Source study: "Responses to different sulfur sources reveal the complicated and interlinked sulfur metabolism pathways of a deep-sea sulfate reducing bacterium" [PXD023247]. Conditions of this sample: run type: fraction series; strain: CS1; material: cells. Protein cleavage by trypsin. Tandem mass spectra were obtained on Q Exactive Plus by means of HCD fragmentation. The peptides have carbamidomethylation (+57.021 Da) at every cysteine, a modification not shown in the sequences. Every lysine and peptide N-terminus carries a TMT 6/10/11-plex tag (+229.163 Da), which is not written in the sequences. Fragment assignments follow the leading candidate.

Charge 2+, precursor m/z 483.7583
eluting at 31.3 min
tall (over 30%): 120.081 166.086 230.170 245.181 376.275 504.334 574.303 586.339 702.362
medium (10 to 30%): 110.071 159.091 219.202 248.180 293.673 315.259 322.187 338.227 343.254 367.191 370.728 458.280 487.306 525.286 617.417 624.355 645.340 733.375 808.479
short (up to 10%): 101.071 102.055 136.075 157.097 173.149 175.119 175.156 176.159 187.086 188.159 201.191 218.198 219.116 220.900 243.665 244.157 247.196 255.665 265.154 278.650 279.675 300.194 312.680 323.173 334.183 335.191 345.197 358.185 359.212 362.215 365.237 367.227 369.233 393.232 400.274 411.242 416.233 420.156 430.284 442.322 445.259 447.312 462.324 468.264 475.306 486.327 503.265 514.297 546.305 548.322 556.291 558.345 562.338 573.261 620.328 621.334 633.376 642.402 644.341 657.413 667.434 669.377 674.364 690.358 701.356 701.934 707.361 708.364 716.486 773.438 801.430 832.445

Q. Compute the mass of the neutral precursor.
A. In daltons, 965.502, from (m/z − 1.00728) × 2.

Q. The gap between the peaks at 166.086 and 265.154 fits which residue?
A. The distance between the peaks is 99.068, which fits the residue mass of valine (V), 99.068.

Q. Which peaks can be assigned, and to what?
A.
* 166.09 = y_1
* 265.15 = y_2
* 345.20 = b_1
* 416.23 = b_2
* 503.27 = b_3
* 574.30 = b_4
* 645.34 = b_5
* 702.36 = b_6
* 801.43 = b_7
* 556.29 = b_4-H2O
* 546.31 = a_4
* 674.36 = a_6
* 773.44 = a_7
* 120.08 = imm F
* 230.17 = intact tag

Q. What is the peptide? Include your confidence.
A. DASAAGVF
Confidence: 99%
Next best: none

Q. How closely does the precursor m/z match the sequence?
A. m/z calculated: 483.7583. Resulting error: -0.1 ppm.

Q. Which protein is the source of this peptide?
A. Arginine biosynthesis bifunctional protein ArgJ (argJ, A0ABX6NF04), residues 33 to 40.

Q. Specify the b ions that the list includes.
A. b1, b2, b3, b4, b5, b6 and b7.

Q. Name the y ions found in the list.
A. y1 and y2.